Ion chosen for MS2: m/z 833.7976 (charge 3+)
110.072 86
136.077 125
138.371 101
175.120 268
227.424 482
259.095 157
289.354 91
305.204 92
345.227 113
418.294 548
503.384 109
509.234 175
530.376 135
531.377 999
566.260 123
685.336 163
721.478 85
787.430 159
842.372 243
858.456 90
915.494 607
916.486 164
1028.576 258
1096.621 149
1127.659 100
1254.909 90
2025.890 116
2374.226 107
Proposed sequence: [+304.2054]-LLPPAQDGFEVLGAAELEAVR [almost certain, 99%]
Elemental formula: C106[13C]7H183N28[15N]O34
Calculated mass: 2498.3687 Da
Mass error: +0.9 ppm
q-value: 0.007
Protein match: Immunity related GTPase Q (IRGQ, A0A452E2B2)
Protein positions: 182-202
Measured neutral mass: 2498.371 Da
Stretches of unproven order: P3-G8, F9-E10, A15-E18, A19-V20
Fragment matches:
110.072 86 n/a
136.077 125 n/a
138.371 101 n/a
175.120 268 y1
227.424 482 n/a
259.095 157 n/a
289.354 91 n/a
305.204 92 n/a
345.227 113 y3
418.294 548 b1
503.384 109 a2
509.234 175 internal-PPAQD
530.376 135 n/a
531.377 999 b2
566.260 123 internal-PPAQDG
685.336 163 n/a
721.478 85 n/a
787.430 159 y7
842.372 243 n/a
858.456 90 y8
915.494 607 y9
916.486 164 n/a
1028.576 258 y10
1096.621 149 b8
1127.659 100 y11
1254.909 90 n/a
2025.890 116 n/a
2374.226 107 n/a

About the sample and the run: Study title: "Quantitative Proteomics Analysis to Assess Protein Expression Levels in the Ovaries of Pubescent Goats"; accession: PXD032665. The specimen is from Capra hircus. The sample: strain: Anhui white goat; material: ovary; itraq mix: prepubertal and pubertal ovaries. Digestion was done with trypsin. Instrument = Q Exactive HF.